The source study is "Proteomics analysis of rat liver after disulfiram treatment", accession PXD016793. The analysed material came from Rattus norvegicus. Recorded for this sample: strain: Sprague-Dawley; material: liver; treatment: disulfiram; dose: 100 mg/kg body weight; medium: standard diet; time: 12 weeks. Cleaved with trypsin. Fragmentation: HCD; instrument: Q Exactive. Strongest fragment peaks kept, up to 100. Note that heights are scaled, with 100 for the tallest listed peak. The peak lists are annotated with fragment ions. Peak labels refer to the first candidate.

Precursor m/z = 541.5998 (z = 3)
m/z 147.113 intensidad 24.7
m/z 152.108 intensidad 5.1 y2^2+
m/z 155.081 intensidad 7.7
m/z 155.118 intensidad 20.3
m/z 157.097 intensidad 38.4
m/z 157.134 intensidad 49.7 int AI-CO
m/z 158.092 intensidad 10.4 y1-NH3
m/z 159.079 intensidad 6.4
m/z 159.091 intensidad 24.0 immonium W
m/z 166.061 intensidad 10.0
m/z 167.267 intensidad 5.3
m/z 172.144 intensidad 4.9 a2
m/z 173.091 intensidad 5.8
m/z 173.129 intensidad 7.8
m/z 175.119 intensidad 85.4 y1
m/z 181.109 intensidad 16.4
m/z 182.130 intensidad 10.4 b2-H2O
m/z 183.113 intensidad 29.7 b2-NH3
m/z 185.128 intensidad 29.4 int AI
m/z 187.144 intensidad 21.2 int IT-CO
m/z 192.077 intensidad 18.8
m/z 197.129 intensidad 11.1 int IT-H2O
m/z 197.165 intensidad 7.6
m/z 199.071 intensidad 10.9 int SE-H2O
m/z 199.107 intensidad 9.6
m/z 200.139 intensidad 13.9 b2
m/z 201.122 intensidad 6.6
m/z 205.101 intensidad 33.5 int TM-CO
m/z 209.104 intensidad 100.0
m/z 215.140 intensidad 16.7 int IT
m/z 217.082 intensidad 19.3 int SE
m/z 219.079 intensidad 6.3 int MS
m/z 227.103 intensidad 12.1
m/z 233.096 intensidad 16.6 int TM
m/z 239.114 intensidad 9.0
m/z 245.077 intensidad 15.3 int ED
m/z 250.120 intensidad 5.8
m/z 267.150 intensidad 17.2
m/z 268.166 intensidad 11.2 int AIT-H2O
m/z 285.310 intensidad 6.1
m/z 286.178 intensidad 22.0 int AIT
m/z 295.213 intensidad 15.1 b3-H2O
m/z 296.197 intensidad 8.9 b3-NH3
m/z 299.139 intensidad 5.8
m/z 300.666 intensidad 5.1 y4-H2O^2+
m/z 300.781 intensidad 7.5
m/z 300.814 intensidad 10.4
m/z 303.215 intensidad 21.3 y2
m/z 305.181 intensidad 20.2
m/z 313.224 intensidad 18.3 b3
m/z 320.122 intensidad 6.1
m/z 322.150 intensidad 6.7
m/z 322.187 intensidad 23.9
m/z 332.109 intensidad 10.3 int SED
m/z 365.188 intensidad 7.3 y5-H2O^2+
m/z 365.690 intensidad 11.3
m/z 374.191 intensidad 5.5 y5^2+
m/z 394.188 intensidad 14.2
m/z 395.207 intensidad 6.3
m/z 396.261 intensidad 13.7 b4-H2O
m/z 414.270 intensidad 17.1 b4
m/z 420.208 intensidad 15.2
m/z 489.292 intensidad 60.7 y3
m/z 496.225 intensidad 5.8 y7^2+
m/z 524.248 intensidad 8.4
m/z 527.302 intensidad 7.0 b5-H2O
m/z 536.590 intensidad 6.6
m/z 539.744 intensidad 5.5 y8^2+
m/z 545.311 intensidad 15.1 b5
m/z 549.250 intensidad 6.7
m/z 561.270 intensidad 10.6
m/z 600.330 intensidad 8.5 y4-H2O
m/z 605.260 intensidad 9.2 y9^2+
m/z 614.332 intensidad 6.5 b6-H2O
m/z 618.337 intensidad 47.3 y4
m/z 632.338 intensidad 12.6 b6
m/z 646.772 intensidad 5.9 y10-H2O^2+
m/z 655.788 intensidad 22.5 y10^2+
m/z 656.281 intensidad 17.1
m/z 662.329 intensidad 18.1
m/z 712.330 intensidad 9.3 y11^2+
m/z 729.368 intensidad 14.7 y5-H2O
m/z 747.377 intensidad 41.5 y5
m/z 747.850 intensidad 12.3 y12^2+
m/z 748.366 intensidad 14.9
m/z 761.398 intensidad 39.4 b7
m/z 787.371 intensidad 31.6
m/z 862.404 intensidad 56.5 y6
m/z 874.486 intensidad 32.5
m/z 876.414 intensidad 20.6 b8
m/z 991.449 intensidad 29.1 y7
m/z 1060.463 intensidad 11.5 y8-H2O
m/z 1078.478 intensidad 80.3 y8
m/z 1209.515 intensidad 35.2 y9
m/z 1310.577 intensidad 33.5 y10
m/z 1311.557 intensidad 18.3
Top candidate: KAITMSEDEEWKR, probability 99%
Modified residues: none
Calculated mass: 1621.7770 Da
Explained intensity: 65%
Backbone bonds with an ion: 12 of 12
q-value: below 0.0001
Protein match: Cytochrome P450 3A18 (Cyp3a18, Q64581)
Protein positions: 116-128
Organism: Rattus norvegicus
Measured neutral mass: 1621.778 Da
Residues the ladder does not order: none